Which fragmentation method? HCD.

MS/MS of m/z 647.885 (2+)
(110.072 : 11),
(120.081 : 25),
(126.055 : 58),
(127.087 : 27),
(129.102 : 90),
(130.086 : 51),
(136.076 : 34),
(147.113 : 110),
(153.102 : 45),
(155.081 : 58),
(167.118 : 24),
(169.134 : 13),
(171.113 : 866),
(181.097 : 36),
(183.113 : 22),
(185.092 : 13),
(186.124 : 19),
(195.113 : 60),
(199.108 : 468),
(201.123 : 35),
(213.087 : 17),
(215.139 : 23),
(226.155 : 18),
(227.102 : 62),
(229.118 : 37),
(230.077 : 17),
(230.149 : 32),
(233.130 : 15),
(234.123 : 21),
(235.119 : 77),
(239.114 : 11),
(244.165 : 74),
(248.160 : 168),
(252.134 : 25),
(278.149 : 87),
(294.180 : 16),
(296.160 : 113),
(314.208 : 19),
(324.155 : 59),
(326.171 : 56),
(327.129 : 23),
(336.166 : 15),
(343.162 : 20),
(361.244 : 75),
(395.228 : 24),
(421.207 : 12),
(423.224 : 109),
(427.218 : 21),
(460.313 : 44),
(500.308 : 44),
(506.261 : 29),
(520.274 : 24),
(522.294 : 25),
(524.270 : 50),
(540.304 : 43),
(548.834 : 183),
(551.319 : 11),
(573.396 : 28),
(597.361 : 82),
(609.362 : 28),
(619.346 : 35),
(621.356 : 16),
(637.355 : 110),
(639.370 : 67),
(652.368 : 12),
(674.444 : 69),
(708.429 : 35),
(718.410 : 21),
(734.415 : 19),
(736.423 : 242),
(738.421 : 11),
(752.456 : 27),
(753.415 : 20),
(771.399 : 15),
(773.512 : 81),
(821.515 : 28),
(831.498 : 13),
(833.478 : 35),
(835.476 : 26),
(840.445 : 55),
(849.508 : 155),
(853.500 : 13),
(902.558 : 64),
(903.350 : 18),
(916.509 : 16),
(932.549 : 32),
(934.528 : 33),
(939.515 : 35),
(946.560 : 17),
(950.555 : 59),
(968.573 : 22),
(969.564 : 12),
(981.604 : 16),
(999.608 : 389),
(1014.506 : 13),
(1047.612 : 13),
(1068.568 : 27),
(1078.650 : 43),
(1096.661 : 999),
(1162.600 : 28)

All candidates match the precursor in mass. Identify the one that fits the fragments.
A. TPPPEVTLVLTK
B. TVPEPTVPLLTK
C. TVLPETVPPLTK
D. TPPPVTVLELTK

The answer is A.

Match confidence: 0.99
Assignments:
147.113	y1
248.160	y2
361.244	y3
460.313	y4
573.396	y5
674.444	y6
773.512	y7
902.558	y8
999.608	y9
500.308	y9^2+
1096.661	y10
548.834	y10^2+
597.361	y11^2+
199.108	b2
296.160	b3
934.528	b9
1047.612	b10
129.102	y1-H2O
130.086	y1-NH3
230.149	y2-H2O
981.604	y9-H2O
1078.650	y10-H2O
181.097	b2-H2O
278.149	b3-H2O
916.509	b9-H2O
171.113	a2
639.370	precursor-NH3^2+
167.118	PP-CO internal
183.113	VT-H2O internal
195.113	PP internal
201.123	VT internal
215.139	TL internal
227.102	PE internal
229.118	EV internal
314.208	VTL internal
324.155	PPE internal
326.171	PEV internal
421.207	PPPE internal
423.224	PPEV internal
427.218	PEVT internal
520.274	PPPEV internal
524.270	PPEVT internal
540.304	PEVTL internal
637.355	PPEVTL internal